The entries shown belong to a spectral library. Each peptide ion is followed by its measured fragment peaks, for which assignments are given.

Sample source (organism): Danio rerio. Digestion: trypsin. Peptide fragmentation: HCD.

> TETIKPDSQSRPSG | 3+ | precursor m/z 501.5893
158.546/2 168.066/7 169.134/3 175.120/2
185.092/12 [int PS] 185.848/2 187.145/18 [int TI-CO] 200.105/2 [y4-NH3^2]
203.103/48 [a2] 204.135/3 209.103/2 213.088/6 [b2-H2O]
215.140/3 [int TI] 227.104/2 227.222/17 231.098/19 [b2]
242.187/6 [int IK] 248.162/5 260.125/4 [y3] 267.109/3
416.227/2 [y4] 442.209/3 445.231/2 [b4] 447.234/11
456.712/3 [y9-H2O^2] 459.786/9 465.718/8 [y9^2] 469.562/3
475.235/3 492.235/3 [b9-NH3^2] 492.739/7 493.295/3
503.257/12 [y5] 510.197/2 520.296/4 521.257/8 [y10-NH3^2]
529.766/27 [y10^2] 546.302/3 584.263/2 596.285/3
602.282/5 614.289/2 [y6-NH3] 623.279/7 631.320/4 [y6]
636.832/5 [y12^2] 642.341/2 671.312/4 [int PDSQSR] 675.344/6
692.854/3 717.396/3 718.350/11 [y7] 752.397/3
761.346/4 768.538/3 828.377/2 833.379/8 [y8]
846.400/2 864.407/3 880.441/2 913.419/5
930.311/5 930.430/100 [y9] 1058.525/11 [y10] 1254.536/3
Posterior probability: 99%

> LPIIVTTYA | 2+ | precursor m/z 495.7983
119.855/3 120.081/5 136.076/100 [Imm-Y] 183.150/8 [a2]
187.145/5 197.129/4 211.145/14 [b2] 227.225/41
253.119/16 [y2] 313.777/4 324.230/25 [b3] 409.316/6 [a4]
423.298/10 [int PIIV] 437.313/11 [b4] 508.388/5 [a5] 536.380/9 [b5]
617.486/5 721.551/4 776.427/4 842.672/5
942.575/4 987.522/5
Posterior probability: 99%

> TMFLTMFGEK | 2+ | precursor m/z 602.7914
129.103/12 [y1-H2O] 130.087/4 [y1-NH3] 136.076/16 143.118/3
147.113/9 [y1] 157.098/100 157.134/3 159.077/2 [int GE-CO]
173.129/2 175.119/5 183.150/3 185.093/2
185.165/6 187.072/3 [int GE] 187.145/3 [int LT-CO] 197.129/2 [int LT-H2O]
201.124/2 205.101/93 [a2] 212.104/2 213.160/3
215.140/5 [int LT] 227.218/8 233.096/46 [b2] 233.165/15 [int FL-CO]
245.077/4 249.160/2 251.122/8 [int MF-CO] 258.145/5 [y2-H2O]
261.160/7 [int FL] 276.156/3 [y2] 279.117/5 [int MF] 286.141/4
289.086/3 328.169/2 333.178/20 [y3] 334.140/3 [int FGE]
344.198/6 [int FLT-H2O] 362.153/2 [b3-H2O] 362.208/11 [int FLT] 380.165/10 [b3]
416.757/2 431.262/2 437.186/2 [int TMFG] 454.303/3
465.182/2 [int MFGE] 465.254/3 [a4] 475.239/3 [b4-H2O] 480.246/29 [y4]
493.247/2 [b4] 539.330/2 548.219/2 611.286/18 [y5]
621.412/3 661.305/2 686.421/4 694.325/2 [y6-H2O]
712.335/44 [y6] 795.341/3 807.408/3 [y7-H2O] 825.419/31 [y7]
954.477/4 [y8-H2O] 972.488/61 [y8] 972.617/2 1103.527/3 [y9]
Posterior probability: 99%

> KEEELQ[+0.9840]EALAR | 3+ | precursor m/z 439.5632
147.113/6 155.082/6 157.134/12 [int AL-CO] 158.093/14 [y1-NH3]
175.119/55 [y1] 180.124/9 [y3^2] 183.077/4 [int EA-H2O] 185.129/11 [int AL]
195.113/9 197.166/9 201.087/6 [int EA] 212.140/4
213.088/5 213.124/9 215.140/4 [int EL-CO] 215.643/5 [y4^2]
227.228/5 229.130/25 [y2-NH3] 231.098/4 [int EE-CO] 240.135/16 [b2-H2O]
241.083/19 [int EE-H2O] 243.135/6 [int EL] 246.157/75 [y2] 251.103/19
258.145/15 [b2] 259.093/15 [int EE] 296.161/6 324.157/4
341.182/4 342.214/7 [y3-NH3] 351.167/8 354.167/4 [int EEL-H2O]
357.250/7 359.241/74 [y3] 369.178/11 [b3-H2O] 370.126/4 [int EEE-H2O]
371.229/5 372.177/8 [int EEL] 387.189/12 [b3] 388.136/8 [int EEE]
430.278/98 [y4] 453.199/4 462.198/4 470.225/4
480.210/8 488.235/4 [a4] 498.221/17 [b4-H2O] 500.274/3
516.231/47 [b4] 541.311/23 [y5-H2O] 559.321/100 [y5] 583.309/9
593.293/5 600.335/6 601.321/19 [a5] 611.305/13 [b5-H2O]
629.316/41 [b5] 652.343/19 670.354/23 [y6-H2O] 688.365/29 [y6]
730.365/3 [a6] 740.348/8 [b6-H2O] 758.359/22 [b6] 887.403/8 [b7]
Posterior probability: 95%